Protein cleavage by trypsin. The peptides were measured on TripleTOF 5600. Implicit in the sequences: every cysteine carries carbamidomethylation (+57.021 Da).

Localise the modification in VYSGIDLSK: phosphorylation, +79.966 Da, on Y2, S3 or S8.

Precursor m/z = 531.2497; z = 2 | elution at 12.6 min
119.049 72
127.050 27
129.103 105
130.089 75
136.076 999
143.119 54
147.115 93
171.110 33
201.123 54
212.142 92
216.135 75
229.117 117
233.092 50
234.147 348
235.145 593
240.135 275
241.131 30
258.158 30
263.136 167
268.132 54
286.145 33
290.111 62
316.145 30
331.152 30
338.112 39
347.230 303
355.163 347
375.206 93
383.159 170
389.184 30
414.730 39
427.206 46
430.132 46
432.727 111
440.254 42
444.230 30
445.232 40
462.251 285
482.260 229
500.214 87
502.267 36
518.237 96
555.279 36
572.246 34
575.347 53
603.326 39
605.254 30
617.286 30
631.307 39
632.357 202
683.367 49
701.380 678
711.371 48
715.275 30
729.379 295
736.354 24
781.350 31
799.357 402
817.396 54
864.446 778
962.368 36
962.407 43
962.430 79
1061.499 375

b2 at 263.136 and y7 at 799.357 can be explained by S3 but not by Y2. Modification at S3 explains y2 at 234.147, y3 at 347.230 and y4 at 462.251; modification at S8 does not. The site is S3: VYS[Phospho]GIDLSK.

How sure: 99%
Peak annotations: y1-H2O = 129.103; y1-NH3 = 130.089; imm. Y = 136.076; y1 = 147.115; int. LS = 201.123; y2-H2O = 216.135; int. ID = 229.117; y2 = 234.147; a2 = 235.145; b2 = 263.136; int. S[Phospho]GI = 338.112; y3 = 347.230; b4-H3PO4 = 389.184; b3 = 430.132; y8-H3PO4²⁺ = 432.727; y4-NH3 = 445.232; y4 = 462.251; p-H3PO4²⁺ = 482.260; b5-H3PO4 = 502.267; y5 = 575.347; b6-H3PO4 = 617.286; y6 = 632.357; y7-H3PO4 = 701.380; b6 = 715.275; y7-H2O = 781.350; y7 = 799.357; b8-H3PO4 = 817.396; y8-H3PO4 = 864.446; y8 = 962.430; p = 1061.499